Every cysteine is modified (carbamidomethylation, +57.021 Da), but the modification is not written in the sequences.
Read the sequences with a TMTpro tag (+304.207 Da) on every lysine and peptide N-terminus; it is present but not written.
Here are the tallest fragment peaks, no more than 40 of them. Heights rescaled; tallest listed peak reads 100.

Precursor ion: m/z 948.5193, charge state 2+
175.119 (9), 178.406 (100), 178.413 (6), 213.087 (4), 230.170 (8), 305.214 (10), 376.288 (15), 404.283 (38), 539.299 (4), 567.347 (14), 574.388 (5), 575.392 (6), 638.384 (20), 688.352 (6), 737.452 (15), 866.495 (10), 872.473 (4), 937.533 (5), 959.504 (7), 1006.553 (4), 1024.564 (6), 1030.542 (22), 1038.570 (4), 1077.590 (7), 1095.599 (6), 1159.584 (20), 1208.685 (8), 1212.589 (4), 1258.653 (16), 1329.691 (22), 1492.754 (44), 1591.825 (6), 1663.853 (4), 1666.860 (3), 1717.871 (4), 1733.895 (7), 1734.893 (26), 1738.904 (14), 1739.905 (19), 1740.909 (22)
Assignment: VYAVEASAIWQQAR - confident
Mods: only the fixed ones
Calculated mass: 1895.0226 Da
Error: +0.8 ppm
Intensity explained: 56%
Bond coverage: 10 of 13
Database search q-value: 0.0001
Protein: Protein arginine N-methyltransferase 6 (PRMT6, Q96LA8)
Position in protein: 108-121
Observed mass: 1895.024 Da
Peak identities:
175.119	y1+
305.214	whole tag
376.288	a1+
404.283	b1+
567.347	b2+
638.384	b3+
688.352	y5+
737.452	b4+
866.495	b5+
872.473	y7+
937.533	b6+
959.504	y8+
1006.553	b7-H2O+
1024.564	b7+
1030.542	y9+
1077.590	b8-H2O+
1095.599	b8+
1159.584	y10+
1208.685	b9+
1258.653	y11+
1329.691	y12+
1492.754	y13+

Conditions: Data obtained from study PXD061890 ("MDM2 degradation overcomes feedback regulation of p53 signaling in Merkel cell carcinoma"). The biological source of the sample is Homo sapiens. Peptides were generated by digestion with trypsin. The peptide ions were fragmented by HCD; the mass spectrometer was Orbitrap Fusion Lumos.